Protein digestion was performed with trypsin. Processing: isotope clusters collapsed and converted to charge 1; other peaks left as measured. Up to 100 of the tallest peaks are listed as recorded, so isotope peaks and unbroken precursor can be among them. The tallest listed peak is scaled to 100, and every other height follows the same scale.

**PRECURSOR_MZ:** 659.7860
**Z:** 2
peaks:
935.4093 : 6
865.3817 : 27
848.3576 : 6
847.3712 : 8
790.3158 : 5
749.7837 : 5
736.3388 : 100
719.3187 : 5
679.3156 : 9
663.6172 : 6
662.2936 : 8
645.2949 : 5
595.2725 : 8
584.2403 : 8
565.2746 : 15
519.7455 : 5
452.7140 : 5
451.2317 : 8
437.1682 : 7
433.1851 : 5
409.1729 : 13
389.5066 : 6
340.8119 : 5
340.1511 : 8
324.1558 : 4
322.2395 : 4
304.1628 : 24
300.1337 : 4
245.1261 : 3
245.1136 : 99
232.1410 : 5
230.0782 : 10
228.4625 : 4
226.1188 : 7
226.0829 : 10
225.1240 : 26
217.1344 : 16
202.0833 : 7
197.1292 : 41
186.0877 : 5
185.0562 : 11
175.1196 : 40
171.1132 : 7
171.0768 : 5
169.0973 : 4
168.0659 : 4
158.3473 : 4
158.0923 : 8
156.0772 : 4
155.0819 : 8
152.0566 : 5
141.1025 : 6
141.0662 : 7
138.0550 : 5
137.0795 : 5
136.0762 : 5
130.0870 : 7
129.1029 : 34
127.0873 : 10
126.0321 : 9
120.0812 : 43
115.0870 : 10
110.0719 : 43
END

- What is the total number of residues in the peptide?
  The peptide has 11 residues.

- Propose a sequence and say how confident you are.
  1. (-17.03)-QLDNEGNNFER (0.99)

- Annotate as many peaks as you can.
  736.34 y6 | 120.08 F immonium | 197.13 a2 | 175.12 y1 | 865.38 y7 | 225.12 b2 | 304.16 y2 | 565.27 y4 | 230.08 int. DN | 679.32 y5 | 595.27 y10-H2O^2 | 847.37 y7-H2O | 340.15 b3 | 158.09 y1-NH3 | 662.29 y5-NH3 | 451.23 y3 | 437.17 b4-NH3 | 202.08 int. DN-CO | 848.36 y7-NH3 | 719.32 y6-NH3 | 433.19 int. GNNF

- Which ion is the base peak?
  Assignment for m/z 736.3388: y6, i.e. the last 6 residues (GNNFER), charge 1+.

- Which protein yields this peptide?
  Uncharacterized protein (A0A913YAQ1), residues 56 to 66.

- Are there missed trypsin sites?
  No.

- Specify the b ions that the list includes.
  b2 and b3.